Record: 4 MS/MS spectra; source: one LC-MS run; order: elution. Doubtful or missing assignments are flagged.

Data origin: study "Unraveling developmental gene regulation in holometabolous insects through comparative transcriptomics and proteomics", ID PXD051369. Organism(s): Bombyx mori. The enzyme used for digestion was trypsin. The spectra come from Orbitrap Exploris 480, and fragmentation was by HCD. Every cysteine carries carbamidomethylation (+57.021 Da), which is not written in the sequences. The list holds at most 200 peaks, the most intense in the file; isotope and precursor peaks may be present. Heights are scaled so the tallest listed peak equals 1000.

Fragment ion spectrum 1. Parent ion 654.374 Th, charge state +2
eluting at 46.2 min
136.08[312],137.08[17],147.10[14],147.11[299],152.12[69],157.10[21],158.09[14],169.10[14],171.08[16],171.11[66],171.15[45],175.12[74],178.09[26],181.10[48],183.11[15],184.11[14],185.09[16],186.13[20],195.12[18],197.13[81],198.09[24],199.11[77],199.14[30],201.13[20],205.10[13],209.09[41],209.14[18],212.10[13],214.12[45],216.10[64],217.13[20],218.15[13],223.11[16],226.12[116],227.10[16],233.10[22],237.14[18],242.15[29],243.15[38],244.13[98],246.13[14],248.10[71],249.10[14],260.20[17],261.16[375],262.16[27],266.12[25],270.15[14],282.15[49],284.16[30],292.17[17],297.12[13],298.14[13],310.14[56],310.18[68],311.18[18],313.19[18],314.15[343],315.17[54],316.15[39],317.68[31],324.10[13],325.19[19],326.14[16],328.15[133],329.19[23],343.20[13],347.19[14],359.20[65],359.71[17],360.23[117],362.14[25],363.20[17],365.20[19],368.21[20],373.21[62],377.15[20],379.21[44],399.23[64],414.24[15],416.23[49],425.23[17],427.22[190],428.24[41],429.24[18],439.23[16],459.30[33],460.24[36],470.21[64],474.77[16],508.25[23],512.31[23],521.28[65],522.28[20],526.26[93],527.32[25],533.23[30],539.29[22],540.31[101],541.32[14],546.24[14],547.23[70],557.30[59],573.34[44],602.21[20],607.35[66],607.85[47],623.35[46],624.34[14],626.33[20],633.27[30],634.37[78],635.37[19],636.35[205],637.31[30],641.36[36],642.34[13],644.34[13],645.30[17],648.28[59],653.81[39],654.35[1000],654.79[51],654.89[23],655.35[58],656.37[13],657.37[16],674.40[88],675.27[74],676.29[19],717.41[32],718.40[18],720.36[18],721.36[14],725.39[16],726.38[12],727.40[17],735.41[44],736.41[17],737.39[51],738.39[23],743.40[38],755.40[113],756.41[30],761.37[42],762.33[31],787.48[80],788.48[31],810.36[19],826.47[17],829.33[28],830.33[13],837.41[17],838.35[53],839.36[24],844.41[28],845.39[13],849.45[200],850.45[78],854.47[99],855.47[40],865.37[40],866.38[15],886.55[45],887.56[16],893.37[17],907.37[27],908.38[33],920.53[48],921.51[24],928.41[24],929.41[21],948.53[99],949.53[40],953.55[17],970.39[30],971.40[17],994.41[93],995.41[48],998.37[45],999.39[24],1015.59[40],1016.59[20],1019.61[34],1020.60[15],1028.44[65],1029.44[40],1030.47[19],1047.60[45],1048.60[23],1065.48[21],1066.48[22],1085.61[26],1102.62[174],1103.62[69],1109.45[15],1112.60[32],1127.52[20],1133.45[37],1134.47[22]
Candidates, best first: no peptide assigned

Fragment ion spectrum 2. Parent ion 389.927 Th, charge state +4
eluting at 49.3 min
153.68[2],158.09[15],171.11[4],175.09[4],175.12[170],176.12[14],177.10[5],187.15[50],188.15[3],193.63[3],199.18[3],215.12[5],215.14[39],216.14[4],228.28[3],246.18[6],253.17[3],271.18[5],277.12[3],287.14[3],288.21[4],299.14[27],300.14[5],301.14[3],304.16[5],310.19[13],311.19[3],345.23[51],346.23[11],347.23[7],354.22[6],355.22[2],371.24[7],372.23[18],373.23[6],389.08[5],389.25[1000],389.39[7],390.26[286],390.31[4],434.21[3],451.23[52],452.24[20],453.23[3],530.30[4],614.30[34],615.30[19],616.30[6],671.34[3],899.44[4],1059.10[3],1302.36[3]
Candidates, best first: none found

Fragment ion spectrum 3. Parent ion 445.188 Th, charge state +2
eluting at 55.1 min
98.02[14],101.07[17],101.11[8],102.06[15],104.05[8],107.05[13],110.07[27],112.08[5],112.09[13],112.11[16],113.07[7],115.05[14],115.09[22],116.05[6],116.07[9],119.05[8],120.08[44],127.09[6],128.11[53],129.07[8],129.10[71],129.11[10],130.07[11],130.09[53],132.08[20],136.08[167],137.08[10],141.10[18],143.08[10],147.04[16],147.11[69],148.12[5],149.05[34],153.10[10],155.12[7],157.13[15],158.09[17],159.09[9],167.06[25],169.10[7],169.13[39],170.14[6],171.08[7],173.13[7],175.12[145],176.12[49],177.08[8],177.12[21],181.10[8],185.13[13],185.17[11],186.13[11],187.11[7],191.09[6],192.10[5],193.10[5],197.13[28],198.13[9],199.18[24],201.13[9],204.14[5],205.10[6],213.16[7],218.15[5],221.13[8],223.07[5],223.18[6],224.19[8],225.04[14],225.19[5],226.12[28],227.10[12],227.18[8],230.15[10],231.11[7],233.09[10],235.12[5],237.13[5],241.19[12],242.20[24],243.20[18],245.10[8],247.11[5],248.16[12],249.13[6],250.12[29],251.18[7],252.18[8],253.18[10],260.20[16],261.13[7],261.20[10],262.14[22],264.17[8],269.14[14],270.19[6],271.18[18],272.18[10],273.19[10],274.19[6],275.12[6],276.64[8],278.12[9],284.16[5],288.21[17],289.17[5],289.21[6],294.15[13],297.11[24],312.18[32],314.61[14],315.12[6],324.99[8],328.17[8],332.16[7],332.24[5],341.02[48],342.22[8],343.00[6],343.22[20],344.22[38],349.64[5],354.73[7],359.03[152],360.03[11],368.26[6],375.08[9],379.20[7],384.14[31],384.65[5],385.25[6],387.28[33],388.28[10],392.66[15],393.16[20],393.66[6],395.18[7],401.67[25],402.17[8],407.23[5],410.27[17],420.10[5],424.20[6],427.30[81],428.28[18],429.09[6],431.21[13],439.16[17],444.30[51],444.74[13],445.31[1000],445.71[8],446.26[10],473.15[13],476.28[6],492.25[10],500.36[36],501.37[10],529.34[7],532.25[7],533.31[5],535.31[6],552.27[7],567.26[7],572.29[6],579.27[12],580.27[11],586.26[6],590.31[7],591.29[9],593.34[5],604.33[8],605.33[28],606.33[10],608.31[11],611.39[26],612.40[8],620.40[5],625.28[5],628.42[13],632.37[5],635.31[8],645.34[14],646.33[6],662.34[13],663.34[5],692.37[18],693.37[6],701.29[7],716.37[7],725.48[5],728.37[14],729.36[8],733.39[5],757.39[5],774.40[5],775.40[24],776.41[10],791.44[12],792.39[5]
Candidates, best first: no reliable match

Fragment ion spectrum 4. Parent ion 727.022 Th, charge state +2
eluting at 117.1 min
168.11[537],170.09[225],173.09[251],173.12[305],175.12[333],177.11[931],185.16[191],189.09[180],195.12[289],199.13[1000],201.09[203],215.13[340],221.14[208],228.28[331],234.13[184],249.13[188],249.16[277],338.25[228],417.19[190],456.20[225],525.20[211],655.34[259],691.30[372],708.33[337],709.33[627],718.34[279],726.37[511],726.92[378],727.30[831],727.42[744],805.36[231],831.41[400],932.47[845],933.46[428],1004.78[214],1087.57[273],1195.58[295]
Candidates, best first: no confident match